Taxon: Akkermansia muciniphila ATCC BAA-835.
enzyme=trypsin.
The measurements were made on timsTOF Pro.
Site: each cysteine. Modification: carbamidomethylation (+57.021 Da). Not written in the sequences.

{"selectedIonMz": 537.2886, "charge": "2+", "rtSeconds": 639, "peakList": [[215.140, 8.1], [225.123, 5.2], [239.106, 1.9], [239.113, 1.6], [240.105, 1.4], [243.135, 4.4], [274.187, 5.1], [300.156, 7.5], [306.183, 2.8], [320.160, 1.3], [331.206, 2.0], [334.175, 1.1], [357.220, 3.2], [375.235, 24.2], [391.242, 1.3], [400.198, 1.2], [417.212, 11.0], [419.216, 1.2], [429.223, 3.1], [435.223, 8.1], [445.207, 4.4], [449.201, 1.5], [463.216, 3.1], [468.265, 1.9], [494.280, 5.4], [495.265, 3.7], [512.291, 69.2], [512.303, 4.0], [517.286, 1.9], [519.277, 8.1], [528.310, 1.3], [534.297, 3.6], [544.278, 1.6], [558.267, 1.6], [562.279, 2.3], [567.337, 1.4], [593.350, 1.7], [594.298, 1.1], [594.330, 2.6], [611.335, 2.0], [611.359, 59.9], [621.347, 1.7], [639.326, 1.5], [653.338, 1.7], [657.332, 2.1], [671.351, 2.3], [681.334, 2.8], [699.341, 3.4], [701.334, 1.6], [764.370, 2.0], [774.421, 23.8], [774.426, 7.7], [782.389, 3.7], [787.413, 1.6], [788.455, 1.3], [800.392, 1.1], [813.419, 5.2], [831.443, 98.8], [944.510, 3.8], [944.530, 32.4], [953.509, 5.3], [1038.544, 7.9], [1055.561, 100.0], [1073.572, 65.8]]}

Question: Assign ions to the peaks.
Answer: 215.14 -> a2, 225.12 -> b2-H2O, 239.11 -> int. HT, 243.14 -> b2, 274.19 -> y2, 300.16 -> b3, 306.18 -> y5++, 320.16 -> int. GYV, 334.18 -> int. LGY, 357.22 -> y3-H2O, 375.24 -> y3, 400.20 -> int. YVH, 435.22 -> a4, 445.21 -> b4-H2O, 463.22 -> b4, 494.28 -> y4-H2O, 495.27 -> y4-NH3, 512.29 -> y4, 544.28 -> b5-H2O, 562.28 -> b5, 593.35 -> y5-H2O, 594.33 -> y5-NH3, 611.36 -> y5, 671.35 -> a6, 681.33 -> b6-H2O, 699.34 -> b6, 774.43 -> y6, 782.39 -> b7-H2O, 800.39 -> b7, 831.44 -> y7, 944.53 -> y8, 1073.57 -> precursor

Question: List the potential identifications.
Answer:
1. ELGYVHTVR [secure]

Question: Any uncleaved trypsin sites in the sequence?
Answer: None were missed.

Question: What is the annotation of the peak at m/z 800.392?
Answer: That's b7 at m/z 800.392, in other words the first 7 residues (ELGYVHT), charge 1+.

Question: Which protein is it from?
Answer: DNA-directed RNA polymerase subunit beta' (rpoC, B2UQY1), residues 391 to 399.

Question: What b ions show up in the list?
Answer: b2, b3, b4, b5, b6 and b7.